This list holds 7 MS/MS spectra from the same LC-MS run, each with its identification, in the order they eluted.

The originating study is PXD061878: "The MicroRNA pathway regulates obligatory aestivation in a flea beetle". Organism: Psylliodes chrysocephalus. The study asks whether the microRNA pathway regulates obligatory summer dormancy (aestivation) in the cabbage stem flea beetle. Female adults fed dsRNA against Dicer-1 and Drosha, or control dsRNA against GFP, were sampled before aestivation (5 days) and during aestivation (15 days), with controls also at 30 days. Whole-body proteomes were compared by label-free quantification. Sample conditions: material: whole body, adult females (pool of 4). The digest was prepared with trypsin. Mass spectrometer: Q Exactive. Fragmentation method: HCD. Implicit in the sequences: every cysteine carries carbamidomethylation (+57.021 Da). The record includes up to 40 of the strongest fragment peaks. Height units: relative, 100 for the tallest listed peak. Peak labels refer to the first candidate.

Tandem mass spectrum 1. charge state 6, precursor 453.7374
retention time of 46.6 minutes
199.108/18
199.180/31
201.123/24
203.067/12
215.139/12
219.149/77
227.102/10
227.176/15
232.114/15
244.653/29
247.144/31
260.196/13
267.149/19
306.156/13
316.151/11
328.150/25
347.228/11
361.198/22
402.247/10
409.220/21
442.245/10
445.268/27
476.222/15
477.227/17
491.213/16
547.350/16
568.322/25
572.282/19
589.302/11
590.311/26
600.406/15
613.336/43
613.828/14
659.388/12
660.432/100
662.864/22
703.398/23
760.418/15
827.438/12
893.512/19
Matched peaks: 260.196 [y2 +LK]; 659.388 [y5 +YVH]; 409.220 [y9(3+)]; 662.864 [y10(2+) +V]; 442.245 [y10(3+)]; 827.438 [y13(2+) +ESI]; 199.108 [b2 +TP]; 328.150 [b3 +E]; 491.213 [b4 +Y]; 306.156 [PAH internal]
Peptide call: TPEYGPAHPIESIVDKWHYVHLK with an M+1 precursor
Match confidence: highly likely
Calculated mass: 2715.3809 Da
Matched intensity: 18%
Source protein: Inorganic pyrophosphatase (PSYICH_LOCUS2874, A0A9P0CJ13)
Taxon: Psylliodes chrysocephalus

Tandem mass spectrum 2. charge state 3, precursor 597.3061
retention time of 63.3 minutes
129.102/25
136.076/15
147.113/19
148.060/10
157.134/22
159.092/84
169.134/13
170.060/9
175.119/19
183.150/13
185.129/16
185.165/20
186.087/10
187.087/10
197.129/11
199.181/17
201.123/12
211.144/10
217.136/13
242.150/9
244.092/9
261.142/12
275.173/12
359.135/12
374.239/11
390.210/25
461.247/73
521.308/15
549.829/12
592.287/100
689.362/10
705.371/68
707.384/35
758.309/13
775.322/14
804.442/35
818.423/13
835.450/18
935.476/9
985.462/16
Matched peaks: 175.119 [y1 +R]; 390.210 [y3 +TN]; 461.247 [y4 +A]; 592.287 [y5 +M]; 705.371 [y6 +I]; 804.442 [y7 +V]; 185.129 [b2 +AL]; 985.462 [b9]; 758.309 [b7-NH3]; 157.134 [a2]; 183.150 [PI-CO internal]; 211.144 [PI internal]; 244.092 [EN internal]
Peptide call: ALENEMSPIVIMATNR with an M+1 precursor
Match confidence: almost certain
Calculated mass: 1787.8910 Da
Matched intensity: 48%
Source protein: RuvB-like helicase (PSYICH_LOCUS12951, A0A9P0GEB5)
Taxon: Psylliodes chrysocephalus

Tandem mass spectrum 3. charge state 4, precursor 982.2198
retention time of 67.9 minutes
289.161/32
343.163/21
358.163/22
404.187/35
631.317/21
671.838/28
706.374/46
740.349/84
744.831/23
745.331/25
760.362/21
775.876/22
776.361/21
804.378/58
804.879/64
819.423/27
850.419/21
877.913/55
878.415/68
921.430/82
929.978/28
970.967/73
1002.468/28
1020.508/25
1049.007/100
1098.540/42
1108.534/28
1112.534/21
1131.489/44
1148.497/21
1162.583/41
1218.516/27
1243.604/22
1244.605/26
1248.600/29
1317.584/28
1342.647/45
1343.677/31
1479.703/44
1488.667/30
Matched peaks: 706.374 [y6]; 1479.703 [y13]; 740.349 [y13(2+)]; 775.876 [y14(2+) +A]; 804.378 [y15(2+) +G]; 877.913 [y16(2+) +F]; 921.430 [y17(2+) +S]; 970.967 [y18(2+) +V]; 1020.508 [y19(2+) +V]; 1049.007 [y20(2+) +G]; 1098.540 [y21(2+) +V]; 1162.583 [y22(2+) +Q]; 1218.516 [b13]; 1317.584 [b14 +V]; 1488.667 [b16 +NG]; 804.879 [y15(2+)+i]; 878.415 [y16(2+)+i]
Peptide call: SSTCQGDSGGPLAVNGIQVGVVSFGAPDCESGKPSVFTR with an M+1 precursor
Match confidence: highly likely
Calculated mass: 3923.8418 Da
Matched intensity: 59%
Source protein: Peptidase S1 domain-containing protein (PSYICH_LOCUS12800, A0A9P0D629)
Taxon: Psylliodes chrysocephalus

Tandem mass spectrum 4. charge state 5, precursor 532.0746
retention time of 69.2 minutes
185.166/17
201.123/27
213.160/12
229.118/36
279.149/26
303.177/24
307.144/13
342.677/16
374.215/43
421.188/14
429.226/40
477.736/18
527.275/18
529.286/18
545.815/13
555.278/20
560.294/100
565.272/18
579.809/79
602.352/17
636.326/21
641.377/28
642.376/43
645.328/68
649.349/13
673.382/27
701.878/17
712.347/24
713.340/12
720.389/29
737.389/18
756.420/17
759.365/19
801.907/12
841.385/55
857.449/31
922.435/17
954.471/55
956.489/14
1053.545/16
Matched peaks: 649.349 [y6]; 720.389 [y7 +A]; 857.449 [y8 +H]; 429.226 [y8(2+)]; 529.286 [y10(2+) +TV]; 579.809 [y11(2+) +T]; 645.328 [y12(2+) +M]; 701.878 [y13(2+) +L]; 737.389 [y14(2+) +A]; 801.907 [y15(2+) +E]; 565.272 [b5]; 712.347 [b6 +F]; 841.385 [b7 +E]; 421.188 [b7(2+)]; 954.471 [b8 +I]; 477.736 [b8(2+)]; 1053.545 [b9 +V]; 527.275 [b9(2+)]; 636.326 [y12-H2O(2+)]; 185.166 [IV-CO internal]; 201.123 [TV internal]; 213.160 [IV internal]; 229.118 [VE internal]
Peptide call: VVHDNFEIVEALMTTVHATTATQK with an M+1 precursor
Match confidence: almost certain
Calculated mass: 2654.3374 Da
Matched intensity: 59%
Source protein: Glyceraldehyde-3-phosphate dehydrogenase (PSYICH_LOCUS6819, A0A9P0CQT7)
Taxon: Psylliodes chrysocephalus

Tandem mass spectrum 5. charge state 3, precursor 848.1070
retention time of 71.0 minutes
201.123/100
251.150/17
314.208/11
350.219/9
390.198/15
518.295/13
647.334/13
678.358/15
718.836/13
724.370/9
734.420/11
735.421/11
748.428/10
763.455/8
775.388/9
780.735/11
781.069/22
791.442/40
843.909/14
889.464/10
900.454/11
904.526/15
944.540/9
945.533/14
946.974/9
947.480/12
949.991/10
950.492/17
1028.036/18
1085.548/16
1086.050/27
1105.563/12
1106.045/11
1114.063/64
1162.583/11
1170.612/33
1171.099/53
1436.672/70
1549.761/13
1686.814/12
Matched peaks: 390.198 [y3 +NEK]; 518.295 [y4 +K]; 647.334 [y5 +E]; 889.464 [y7 +EI]; 1436.672 [y12]; 718.836 [y12(2+)]; 1549.761 [y13 +L]; 775.388 [y13(2+)]; 1686.814 [y14 +H]; 843.909 [y14(2+)]; 900.454 [y15(2+) +I]; 949.991 [y16(2+) +V]; 1028.036 [y18(2+) +GV]; 1085.548 [y19(2+) +N[Deamidated]]; 1114.063 [y20(2+) +G]; 1170.612 [y21(2+) +I]; 780.735 [y21(3+)]; 201.123 [b2 +SI]; 314.208 [b3 +I]; 947.480 [b18(2+)]; 251.150 [IH internal]; 350.219 [VIH internal]; 781.069 [y21(3+)+i]; 950.492 [y16(2+)+i]; 1086.050 [y19(2+)+i]
Peptide call: SIIGN[Deamidated]GVVIHLPGMFDEIEKNEK with an M+2 precursor
Match confidence: highly likely
Calculated mass: 2539.2992 Da
Matched intensity: 70%
Source protein: Adenylosuccinate synthetase (PSYICH_LOCUS11060, A0A9P0CX26)
Taxon: Psylliodes chrysocephalus

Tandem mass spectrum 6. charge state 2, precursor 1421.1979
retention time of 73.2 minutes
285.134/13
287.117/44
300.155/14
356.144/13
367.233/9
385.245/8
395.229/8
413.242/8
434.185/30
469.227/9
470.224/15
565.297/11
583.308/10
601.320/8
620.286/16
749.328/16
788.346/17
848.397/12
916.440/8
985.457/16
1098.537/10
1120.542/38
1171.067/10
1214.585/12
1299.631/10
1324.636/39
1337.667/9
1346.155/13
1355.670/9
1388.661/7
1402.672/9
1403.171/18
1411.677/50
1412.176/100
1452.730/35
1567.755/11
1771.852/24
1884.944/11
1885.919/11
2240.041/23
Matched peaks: 287.117 [y2 +HM]; 434.185 [y3 +F]; 620.286 [y5 +SV]; 749.328 [y6 +E]; 848.397 [y7 +V]; 985.457 [y8 +H]; 1098.537 [y9 +L]; 1324.636 [y11 +PE]; 1452.730 [y12 +K]; 1567.755 [y13 +D]; 1771.852 [y15 +GF]; 1884.944 [y16 +L]; 1120.542 [y19(2+) +PEE]; 1171.067 [y20(2+) +T]; 1214.585 [y21(2+) +S]; 1299.631 [y23(2+) +GL]; 300.155 [b3 +ELG]; 413.242 [b4 +L]; 601.320 [b6 +ST]; 1388.661 [b13]; 1346.155 [b24(2+)]; 395.229 [b4-H2O]; 583.308 [b6-H2O]; 1337.667 [b24-NH3(2+)]; 385.245 [a4]; 1411.677 [precursor-H2O(2+)]; 1412.176 [precursor-NH3(2+)]; 285.134 [FH internal]; 356.144 [PEE internal]; 469.227 [PEEL internal]; 470.224 [DKPE internal]
Peptide call: ELGLSTPEELGFDKPELHVESVFHM with an M+1 precursor
Match confidence: almost certain
Calculated mass: 2839.3738 Da
Matched intensity: 84%
Source protein: Cytochrome c oxidase subunit 5A, mitochondrial (PSYICH_LOCUS12015, A0A9P0GJI6)
Taxon: Psylliodes chrysocephalus

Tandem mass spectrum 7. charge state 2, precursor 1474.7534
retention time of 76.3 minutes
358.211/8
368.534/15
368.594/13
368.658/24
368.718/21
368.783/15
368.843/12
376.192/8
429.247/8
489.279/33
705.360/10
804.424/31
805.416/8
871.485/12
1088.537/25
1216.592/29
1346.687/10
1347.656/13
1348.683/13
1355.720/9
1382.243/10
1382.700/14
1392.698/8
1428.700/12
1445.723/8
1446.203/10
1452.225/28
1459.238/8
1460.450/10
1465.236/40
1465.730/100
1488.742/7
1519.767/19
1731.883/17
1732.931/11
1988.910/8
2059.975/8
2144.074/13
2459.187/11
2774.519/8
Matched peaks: 376.192 [y3 +SNR]; 489.279 [y4 +L]; 705.360 [y6 +SE]; 804.424 [y7 +V]; 1216.592 [y10 +PWE]; 1519.767 [y12 +FR]; 1088.537 [y18(2+)]; 429.247 [b4]; 871.485 [b8]; 1731.883 [b15]; 2144.074 [b18 +PWE]; 2459.187 [b21 +VSE]; 1988.910 [y16-NH3]; 2059.975 [y17-NH3]; 1465.236 [precursor-H2O(2+)]; 1465.730 [precursor-NH3(2+)]; 358.211 [LPF internal]
Peptide call: ALPFLTEVATQQEFRPWEVSELSNR with an M+1 precursor
Match confidence: highly likely
Calculated mass: 2946.4876 Da
Matched intensity: 57%
Source protein: Cytochrome b-c1 complex subunit 2, mitochondrial (PSYICH_LOCUS1411, A0A9P0G6Y1)
Taxon: Psylliodes chrysocephalus